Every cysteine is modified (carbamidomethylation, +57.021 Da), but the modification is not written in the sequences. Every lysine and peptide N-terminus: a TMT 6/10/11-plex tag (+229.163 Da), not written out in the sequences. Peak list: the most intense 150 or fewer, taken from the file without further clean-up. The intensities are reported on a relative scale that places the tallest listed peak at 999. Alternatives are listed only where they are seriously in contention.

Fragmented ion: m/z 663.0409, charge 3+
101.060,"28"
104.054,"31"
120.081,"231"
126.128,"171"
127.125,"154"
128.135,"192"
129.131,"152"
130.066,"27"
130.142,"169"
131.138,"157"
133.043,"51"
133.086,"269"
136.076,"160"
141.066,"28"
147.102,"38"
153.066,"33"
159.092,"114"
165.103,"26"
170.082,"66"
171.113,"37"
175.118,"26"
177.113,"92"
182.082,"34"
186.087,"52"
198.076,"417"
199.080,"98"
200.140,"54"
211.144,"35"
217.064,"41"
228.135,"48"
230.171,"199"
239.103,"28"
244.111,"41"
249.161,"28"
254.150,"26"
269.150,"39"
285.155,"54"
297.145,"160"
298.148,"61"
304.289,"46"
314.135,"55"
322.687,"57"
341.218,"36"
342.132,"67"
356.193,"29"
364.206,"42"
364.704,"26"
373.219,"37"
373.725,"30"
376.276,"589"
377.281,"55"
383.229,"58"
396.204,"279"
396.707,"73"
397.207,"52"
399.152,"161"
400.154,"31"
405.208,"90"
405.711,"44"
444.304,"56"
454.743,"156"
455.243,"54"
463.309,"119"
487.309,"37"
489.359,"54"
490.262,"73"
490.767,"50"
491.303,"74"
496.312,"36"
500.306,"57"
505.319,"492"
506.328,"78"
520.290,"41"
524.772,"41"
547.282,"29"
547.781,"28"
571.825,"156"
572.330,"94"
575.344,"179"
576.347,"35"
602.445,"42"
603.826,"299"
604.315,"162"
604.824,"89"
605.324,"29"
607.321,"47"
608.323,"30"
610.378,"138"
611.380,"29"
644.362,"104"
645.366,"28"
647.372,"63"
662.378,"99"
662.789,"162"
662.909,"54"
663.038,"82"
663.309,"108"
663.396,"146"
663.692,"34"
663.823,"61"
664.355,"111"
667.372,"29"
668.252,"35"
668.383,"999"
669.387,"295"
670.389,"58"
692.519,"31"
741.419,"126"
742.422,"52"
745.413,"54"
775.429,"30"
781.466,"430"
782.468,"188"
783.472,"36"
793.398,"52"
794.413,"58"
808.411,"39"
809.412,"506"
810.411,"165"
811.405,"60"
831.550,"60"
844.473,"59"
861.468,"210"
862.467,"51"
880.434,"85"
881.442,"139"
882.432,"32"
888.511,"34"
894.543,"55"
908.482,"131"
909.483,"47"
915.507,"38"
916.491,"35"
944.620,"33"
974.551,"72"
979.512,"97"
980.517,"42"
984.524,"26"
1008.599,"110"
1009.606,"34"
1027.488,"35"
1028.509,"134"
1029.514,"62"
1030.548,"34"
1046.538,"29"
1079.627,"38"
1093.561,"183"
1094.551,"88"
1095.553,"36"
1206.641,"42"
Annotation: 376.276 [y1+], 505.319 [y2+], 668.383 [y3+], 781.466 [y4+], 894.543 [y5+], 1008.599 [y6+], 1079.627 [y7+], 444.304 [b2+], 575.344 [b3+], 809.412 [b5+], 908.482 [b6+], 979.512 [b7+], 1093.561 [b8+], 1206.641 [b9+], 487.309 [y2-H2O+], 644.362 [b4-H2O+], 745.413 [b5-CH4SO+], 663.038 [precursor+++], 285.155 [internal VAN], 341.218 [internal NLL], 104.054 [M immonium], 136.076 [Y immonium], 230.171 [tag ion], 126.128 [reporter ion], 127.125 [reporter ion], 128.135 [reporter ion], 129.131 [reporter ion], 130.142 [reporter ion], 131.138 [reporter ion], 377.281 [y1+ M+1], 576.347 [b3+ M+1], 645.366 [b4-H2O+ M+1], 669.387 [y3+ M+1], 670.389 [y3+ M+2], 782.468 [y4+ M+1], 783.472 [y4+ M+2], 810.411 [b5+ M+1], 909.483 [b6+ M+1], 980.517 [b7+ M+1], 1009.606 [y6+ M+1]
Likeliest peptide: TLMSM[+15.9949]VANLLYEK (very high)
Explained intensity: 45%
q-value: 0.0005
Neutral mass: 1986.101 Da
Peptide ends: one end was not made by the enzyme

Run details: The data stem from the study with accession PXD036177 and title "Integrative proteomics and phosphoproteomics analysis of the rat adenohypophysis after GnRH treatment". The sample was sourced from Rattus norvegicus. Sample details: material: adenohypophysis; multiplexed conditions: negative control and GnRH (gonadorelin) treated. Proteins were subjected to digestion with trypsin. Spectra from Q Exactive HF, fragmentation method HCD.